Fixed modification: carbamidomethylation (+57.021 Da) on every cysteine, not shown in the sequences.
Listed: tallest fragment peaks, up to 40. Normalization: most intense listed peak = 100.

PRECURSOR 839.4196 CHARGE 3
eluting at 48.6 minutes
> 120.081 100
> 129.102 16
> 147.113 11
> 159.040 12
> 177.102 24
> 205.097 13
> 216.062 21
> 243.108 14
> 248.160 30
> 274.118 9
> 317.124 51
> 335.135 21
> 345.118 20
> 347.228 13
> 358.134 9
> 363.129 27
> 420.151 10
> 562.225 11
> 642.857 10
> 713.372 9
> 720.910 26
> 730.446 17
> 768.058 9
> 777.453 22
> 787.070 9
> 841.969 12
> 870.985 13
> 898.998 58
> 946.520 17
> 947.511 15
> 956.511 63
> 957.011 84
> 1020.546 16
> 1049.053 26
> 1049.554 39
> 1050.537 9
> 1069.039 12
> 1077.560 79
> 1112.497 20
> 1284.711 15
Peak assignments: y1 +K (147.113), y2 +T (248.160), y3 +V (347.228), y8 (730.446), y10 +SE (946.520), y13 +PLQ (1284.711), y13(2+) (642.857), y14(2+) +R (720.910), y15(2+) +L (777.453), y16(2+) +E (841.969), y18(2+) +GG (898.998), y19(2+) +D (956.511), y20(2+) +Q (1020.546), y21(2+) +G (1049.053), y22(2+) +G (1077.560), b1 +[Carbamyl]-D (159.040), b2 +G (216.062), b3 +F (363.129), b4 +G (420.151), y1-18 (129.102), y19-18(2+) (947.511), y22-17(2+) (1069.039), b3-18 (345.118), a3 (335.135), int. GF-28 (177.102), int. GF (205.097), int. GGQ (243.108), int. GGQD (358.134), immonium F (120.081), y19(2+) isotope (957.011), y21(2+) isotope (1049.554)
Rank 1: [Carbamyl]-DGFGGQDGGELRPLQSEGAAALVTK (99%)
Mods: carbamylation on the N-terminus
Formula: C106H170N32O39
Error: +2.7 ppm
Intensity explained: 86%
From protein: Prolyl hydroxylase EGLN2 (EGLN2, Q96KS0)
Position in protein: 78-102
Organism: Homo sapiens
Measured neutral mass: 2515.237 Da
Residues whose order the peaks leave open: P13-Q15, S16-E17, G18-L22

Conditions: Sample species: Homo sapiens. Experimental condition: strain: HEK293T; medium: DMEM with 10% fetal calf serum and 2 mM glutamine; method: Q Exactive, HCD, label-free. Protease for the digest: trypsin. Fragmentation mode: HCD.